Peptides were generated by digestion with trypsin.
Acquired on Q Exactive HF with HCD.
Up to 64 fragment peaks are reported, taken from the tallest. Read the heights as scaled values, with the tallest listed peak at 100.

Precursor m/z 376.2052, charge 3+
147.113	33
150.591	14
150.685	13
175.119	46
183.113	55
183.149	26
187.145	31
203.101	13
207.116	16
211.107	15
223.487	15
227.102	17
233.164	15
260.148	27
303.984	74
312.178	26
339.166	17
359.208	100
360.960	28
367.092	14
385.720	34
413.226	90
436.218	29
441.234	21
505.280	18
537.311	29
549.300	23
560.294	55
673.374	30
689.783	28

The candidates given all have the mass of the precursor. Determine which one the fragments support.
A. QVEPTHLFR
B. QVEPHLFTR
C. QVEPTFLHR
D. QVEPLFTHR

Option D.

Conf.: 99%
Fragment assignments: y3+ 413.226, y4+ 560.294, y1+ 175.119, y6++ 385.720, y5+ 673.374, b4-H2O+ 436.218, y2+ 312.178, b5-H2O+ 549.300, y7-H2O++ 441.234, int EP 227.102, b3-H2O+ 339.166, y3++ 207.116, b2-NH3+ 211.107